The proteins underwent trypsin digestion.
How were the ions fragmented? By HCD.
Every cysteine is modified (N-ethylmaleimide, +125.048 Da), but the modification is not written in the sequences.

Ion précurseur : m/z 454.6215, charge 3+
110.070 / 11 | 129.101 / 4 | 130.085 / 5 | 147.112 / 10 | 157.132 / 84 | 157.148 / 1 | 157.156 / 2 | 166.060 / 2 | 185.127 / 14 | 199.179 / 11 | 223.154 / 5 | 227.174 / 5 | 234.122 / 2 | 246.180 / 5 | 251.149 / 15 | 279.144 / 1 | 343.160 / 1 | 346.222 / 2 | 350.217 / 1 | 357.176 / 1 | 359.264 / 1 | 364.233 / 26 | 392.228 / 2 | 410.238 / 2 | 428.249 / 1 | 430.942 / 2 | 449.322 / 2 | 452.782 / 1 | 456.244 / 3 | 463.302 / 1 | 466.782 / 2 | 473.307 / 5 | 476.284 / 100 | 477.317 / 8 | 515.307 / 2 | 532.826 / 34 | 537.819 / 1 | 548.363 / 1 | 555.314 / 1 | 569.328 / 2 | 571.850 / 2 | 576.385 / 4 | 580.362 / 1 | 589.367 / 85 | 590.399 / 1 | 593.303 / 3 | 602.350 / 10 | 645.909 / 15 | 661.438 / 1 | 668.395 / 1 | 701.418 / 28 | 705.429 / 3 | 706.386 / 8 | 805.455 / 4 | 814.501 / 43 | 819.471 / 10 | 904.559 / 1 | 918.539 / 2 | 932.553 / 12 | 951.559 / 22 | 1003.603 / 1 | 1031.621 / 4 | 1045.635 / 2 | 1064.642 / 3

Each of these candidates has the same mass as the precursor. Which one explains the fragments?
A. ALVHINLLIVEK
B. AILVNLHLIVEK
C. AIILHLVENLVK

Answer: C (AIILHLVENLVK). The b and y ion matches total 4 for A, 6 for B and 15 for C.

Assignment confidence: 99%
Peak identities: {"147.112": "y1", "246.180": "y2", "359.264": "y3", "473.307": "y4", "602.350": "y5", "701.418": "y6", "814.501": "y7", "951.559": "y8", "476.284": "y8++", "1064.642": "y9", "532.826": "y9++", "589.367": "y10++", "645.909": "y11++", "430.942": "y11+++", "185.127": "b2", "661.438": "b6", "129.101": "y1-H2O", "130.085": "y1-NH3", "580.362": "y10-H2O++", "157.132": "a2", "199.179": "internal-II-CO", "223.154": "internal-LH-CO", "227.174": "internal-II", "251.149": "internal-LH", "343.160": "internal-VEN", "350.217": "internal-HLV", "357.176": "internal-ENL", "364.233": "internal-ILH", "456.244": "internal-LVEN", "463.302": "internal-LHLV", "477.317": "internal-IILH", "110.070": "imm(H)"}